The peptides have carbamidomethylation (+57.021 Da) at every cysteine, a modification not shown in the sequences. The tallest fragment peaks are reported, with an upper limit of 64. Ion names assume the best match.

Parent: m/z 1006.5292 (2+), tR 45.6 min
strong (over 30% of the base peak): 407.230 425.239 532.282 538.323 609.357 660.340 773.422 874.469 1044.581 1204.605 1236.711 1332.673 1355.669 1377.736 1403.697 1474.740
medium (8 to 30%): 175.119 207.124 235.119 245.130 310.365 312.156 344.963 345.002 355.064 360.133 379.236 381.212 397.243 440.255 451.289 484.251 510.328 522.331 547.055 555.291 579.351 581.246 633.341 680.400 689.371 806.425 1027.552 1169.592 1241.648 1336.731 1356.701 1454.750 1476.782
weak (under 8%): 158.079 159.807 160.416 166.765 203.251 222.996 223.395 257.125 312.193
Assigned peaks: y(1)+ +R (175.119), y(4)+ +QTQ (532.282), y(5)+ +Q (660.340), y(6)+ +L (773.422), y(7)+ +T (874.469), y(9)+ +GL (1044.581), y(10)+ +C (1204.605), y(11)+ +Q (1332.673), y(12)+ +A (1403.697), y(13)+ +A (1474.740), b(3)+ +[Gln->pyro-Glu]-QLS (312.156), b(4)+ +L (425.239), b(5)+ +L (538.323), b(6)+ +A (609.357), b(7)+ +A (680.400), y(9)-NH3+ (1027.552), b(4)-H2O+ (407.230), a(4)+ (397.243), a(5)+ (510.328), int. QQ (257.125), int. AQC (360.133)
Suggested sequence: [Gln->pyro-Glu]-QLSLLAAQCGLTLQQTQR
Confidence in the match: 99%
PTMs: cyclisation to pyroglutamate on the N-terminus | Monoisotopic mass: 2011.0521 Da | Error: -4.1 ppm | Bonds covered: 12 of 17 | Protein: Ceramide synthase 4 (CERS4, Q9HA82) | Protein positions: 99-116 | Neutral mass: 2011.044 Da

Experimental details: Source organism: Homo sapiens. Method used for fragmentation: HCD.